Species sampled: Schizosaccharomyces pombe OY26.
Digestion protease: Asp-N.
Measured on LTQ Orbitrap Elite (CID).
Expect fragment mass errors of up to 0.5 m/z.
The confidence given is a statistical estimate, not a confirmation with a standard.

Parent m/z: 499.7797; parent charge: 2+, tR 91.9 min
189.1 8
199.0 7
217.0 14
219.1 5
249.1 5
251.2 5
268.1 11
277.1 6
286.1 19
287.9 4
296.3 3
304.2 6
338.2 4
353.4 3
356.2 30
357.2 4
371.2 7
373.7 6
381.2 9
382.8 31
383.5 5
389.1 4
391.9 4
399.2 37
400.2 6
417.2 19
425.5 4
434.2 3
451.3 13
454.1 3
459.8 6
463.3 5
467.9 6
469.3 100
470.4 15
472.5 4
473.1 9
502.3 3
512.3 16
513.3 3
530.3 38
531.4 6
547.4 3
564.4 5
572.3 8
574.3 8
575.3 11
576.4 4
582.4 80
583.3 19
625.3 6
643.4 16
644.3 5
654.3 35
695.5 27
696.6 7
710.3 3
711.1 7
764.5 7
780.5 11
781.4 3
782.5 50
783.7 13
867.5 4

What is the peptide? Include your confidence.
1. DTSLIIHSL [0.99]

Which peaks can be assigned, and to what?
189.1 is a2; 199.0 is b2-H2O; 217.0 is b2; 219.1 is y2; 286.1 is b3-H2O; 304.2 is b3; 338.2 is y3-H2O; 356.2 is y3; 357.2 is y3+i; 382.8 is y7-H2O^2; 399.2 is b4-H2O; 400.2 is b4-H2O+i; 417.2 is b4; 451.3 is y4-H2O; 469.3 is y4; 470.4 is y4+i; 512.3 is b5-H2O; 513.3 is b5-H2O+i; 530.3 is b5; 531.4 is b5+i; 564.4 is y5-H2O; 582.4 is y5; 583.3 is y5+i; 625.3 is b6-H2O; 643.4 is b6; 644.3 is b6+i; 695.5 is y6; 696.6 is y6+i; 764.5 is y7-H2O; 780.5 is b7; 781.4 is b7+i; 782.5 is y7; 783.7 is y7+i; 867.5 is b8

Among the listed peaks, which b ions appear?
b2, b3, b4, b5, b6, b7 and b8.